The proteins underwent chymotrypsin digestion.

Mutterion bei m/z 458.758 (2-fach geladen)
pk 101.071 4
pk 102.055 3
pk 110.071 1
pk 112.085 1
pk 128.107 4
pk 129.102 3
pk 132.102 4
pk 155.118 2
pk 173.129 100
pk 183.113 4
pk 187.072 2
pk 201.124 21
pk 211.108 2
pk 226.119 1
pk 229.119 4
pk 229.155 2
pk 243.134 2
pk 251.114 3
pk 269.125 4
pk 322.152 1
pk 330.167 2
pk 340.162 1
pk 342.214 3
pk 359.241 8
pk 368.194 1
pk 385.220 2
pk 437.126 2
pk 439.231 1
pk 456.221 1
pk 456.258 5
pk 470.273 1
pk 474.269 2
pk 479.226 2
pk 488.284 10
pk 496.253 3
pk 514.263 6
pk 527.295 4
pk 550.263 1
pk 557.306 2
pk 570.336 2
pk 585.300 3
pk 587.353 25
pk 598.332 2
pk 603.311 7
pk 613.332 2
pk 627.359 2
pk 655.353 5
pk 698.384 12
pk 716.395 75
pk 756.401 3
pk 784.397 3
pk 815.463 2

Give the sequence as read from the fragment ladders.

Charge 2+ and m/z 458.758 put the neutral mass of the precursor at 915.501 Da.

y ladder, starting at 19.018 for water plus a proton, read from the C-terminus:
y1 132.102: +113.084 = L/I
y3 359.241: +227.139 = a gap, perhaps A + R, or L/I + N, or Q + V
y4 488.284: +129.043 = E
y5 587.353: +99.069 = V
y6 716.395: +129.042 = E
y7 815.463: +99.068 = V
Gap from the last y ion to MH+: 101.05 = T

Take a proton (1.007) as the start and read the b series from the N-terminus:
b2 201.124: +200.117 = a gap, perhaps L/I + S, or T + V
b3 330.167: +129.043 = E

What the steps support is TVEVE[227.139]L; they leave the rest open. Any L could be I.

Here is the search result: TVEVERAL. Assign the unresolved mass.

RA weighs 227.138, for the gap of 227.139.
Total: 915.503 Da calculated, 915.501 Da from the precursor.

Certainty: almost certain
Ions assigned:
173.13	a2+
716.40	y6+
587.35	y5+
201.12	b2+
698.38	y6-H2O+
488.28	y4+
359.24	y3+
514.26	internal-EVER
456.26	internal-VERA
132.10	y1+
229.12	internal-VE
183.11	b2-H2O+
342.21	y3-NH3+
102.06	imm E
815.46	y7+
330.17	b3+
211.11	internal-VE-H2O
385.22	internal-VER
470.27	y4-H2O+